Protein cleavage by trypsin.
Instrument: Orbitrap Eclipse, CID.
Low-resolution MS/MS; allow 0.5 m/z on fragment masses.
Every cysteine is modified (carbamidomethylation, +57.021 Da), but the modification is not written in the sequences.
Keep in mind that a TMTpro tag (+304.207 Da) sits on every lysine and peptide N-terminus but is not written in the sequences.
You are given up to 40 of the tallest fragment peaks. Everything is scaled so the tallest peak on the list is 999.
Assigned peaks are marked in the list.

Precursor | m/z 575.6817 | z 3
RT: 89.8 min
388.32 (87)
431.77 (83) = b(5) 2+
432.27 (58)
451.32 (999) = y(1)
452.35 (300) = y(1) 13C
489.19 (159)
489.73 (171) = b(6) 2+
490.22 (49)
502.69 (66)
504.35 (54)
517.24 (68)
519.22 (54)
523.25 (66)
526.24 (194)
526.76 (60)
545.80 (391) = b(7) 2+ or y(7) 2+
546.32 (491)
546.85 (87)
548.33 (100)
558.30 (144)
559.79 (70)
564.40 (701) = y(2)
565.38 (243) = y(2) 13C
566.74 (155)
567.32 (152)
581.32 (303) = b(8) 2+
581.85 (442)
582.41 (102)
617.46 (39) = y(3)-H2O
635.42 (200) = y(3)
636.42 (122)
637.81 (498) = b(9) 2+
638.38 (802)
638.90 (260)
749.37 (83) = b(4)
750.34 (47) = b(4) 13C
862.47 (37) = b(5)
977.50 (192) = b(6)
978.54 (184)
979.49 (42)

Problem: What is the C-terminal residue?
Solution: Lysine, K.

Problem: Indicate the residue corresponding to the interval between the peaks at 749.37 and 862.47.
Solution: They sit 113.10 apart, and that matches leucine or isoleucine (L/I) (residue mass 113.08).

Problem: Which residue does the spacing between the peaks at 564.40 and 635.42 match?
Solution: Delta = 71.02; match: alanine (A) (residue mass 71.04).

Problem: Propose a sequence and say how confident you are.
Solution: SDELLDIALK (0.99)

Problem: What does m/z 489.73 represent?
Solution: m/z: 489.73 | Ion: b(6) 2+ | Description: the first 6 residues (SDELLD), charge 2+

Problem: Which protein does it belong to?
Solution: Citrate synthase (KY5_2891c, A0A291Q874), residues 337 to 346 (not unique: other genes encoding it, 1).

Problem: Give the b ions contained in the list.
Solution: b4, b5, b6, b8 and b9.

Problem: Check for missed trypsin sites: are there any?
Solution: No, none.